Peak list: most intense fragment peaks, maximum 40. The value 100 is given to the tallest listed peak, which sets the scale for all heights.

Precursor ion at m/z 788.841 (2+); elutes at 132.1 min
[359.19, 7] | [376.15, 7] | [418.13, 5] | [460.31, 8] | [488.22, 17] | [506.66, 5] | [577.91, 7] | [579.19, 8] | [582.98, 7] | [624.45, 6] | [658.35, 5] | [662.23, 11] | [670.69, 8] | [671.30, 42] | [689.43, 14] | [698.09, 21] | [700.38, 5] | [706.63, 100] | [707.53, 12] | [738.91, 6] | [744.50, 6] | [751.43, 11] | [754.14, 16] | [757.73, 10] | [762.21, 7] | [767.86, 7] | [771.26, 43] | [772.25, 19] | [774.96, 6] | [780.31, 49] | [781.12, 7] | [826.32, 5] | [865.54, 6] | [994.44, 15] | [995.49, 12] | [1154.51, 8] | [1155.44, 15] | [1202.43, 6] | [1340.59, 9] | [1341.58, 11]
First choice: [TMT6plex]-YGETANEC[Carbamidomethyl]GEAF (secure)
Formula: C64[13C]4H98N15[15N]O25S; Calculated mass: 1575.6714 Da; Explained intensity: 21%; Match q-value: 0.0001; Protein: Nuclear autoantigenic sperm protein (Nasp, Q66HD3); Location: 77-88; Precursor neutral mass: 1575.667 Da; Peptide ends: one end was not made by the enzyme; Stretches of unproven order: Y1-E3, T4-A5, G9-E10, A11-F12
Peak labels: 579.19 is b3; 662.23 is b4-H2O; 751.43 is b5; 780.31 is precursor-H2O^2+; 826.32 is y7; 865.54 is b6; 994.44 is b7; 1154.51 is b8; 1340.59 is b10

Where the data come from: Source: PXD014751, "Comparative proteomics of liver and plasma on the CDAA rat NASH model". The sample was prepared from Rattus norvegicus. Experimental condition: strain: Han Wistar (RjHan:WI); time: 12 weeks on diet; diet: CDAA and CSAA animals mixed in one TMT plex. Proteins were digested with trypsin. Acquisition: CID on Orbitrap Fusion Lumos. The fragment scans are low resolution (about ±0.5 m/z).